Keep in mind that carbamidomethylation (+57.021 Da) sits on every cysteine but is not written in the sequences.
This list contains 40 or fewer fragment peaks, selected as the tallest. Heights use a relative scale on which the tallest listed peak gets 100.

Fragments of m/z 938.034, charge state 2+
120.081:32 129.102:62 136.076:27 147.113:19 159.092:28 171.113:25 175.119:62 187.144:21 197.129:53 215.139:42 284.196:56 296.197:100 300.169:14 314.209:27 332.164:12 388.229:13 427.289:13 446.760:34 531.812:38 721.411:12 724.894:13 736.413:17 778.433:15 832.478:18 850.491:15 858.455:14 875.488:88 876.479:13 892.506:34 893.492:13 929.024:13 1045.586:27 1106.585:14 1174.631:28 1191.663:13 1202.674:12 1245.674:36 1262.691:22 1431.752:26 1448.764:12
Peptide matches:
  LTVLWAEGLPGPPRNVR 99%
Modified residues: none
Formula: C86H139N25O22
Theoretical neutral mass: 1874.0527 Da
Share of listed intensity explained: 71%
Bonds covered: 9 of 16
Measured neutral mass: 1874.053 Da
Order taken from the database: L1-T2, G8-L9, P10-R14, N15-V16
Explained peaks: Imm-W at 159.09 | internal GL at 171.11 | y1 at 175.12 | a2 at 187.14 | b2-18 at 197.13 | b2 at 215.14 | b3-18 at 296.20 | internal LW at 300.17 | b3 at 314.21 | y3 at 388.23 | b4 at 427.29 | y8^2+ at 446.76 | y10^2+ at 531.81 | y6-17 at 721.41 | y13^2+ at 724.89 | y7-17 at 778.43 | y8-17 at 875.49 | y8 at 892.51 | parent-18^2+ at 929.02 | y10-17 at 1045.59 | y11-17 at 1174.63 | y11 at 1191.66 | y12-17 at 1245.67 | y12 at 1262.69 | y13-17 at 1431.75 | y13 at 1448.76

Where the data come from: Conditions of this sample: run type: standard. Fragmentation: HCD. Sample: chemically synthesised peptides.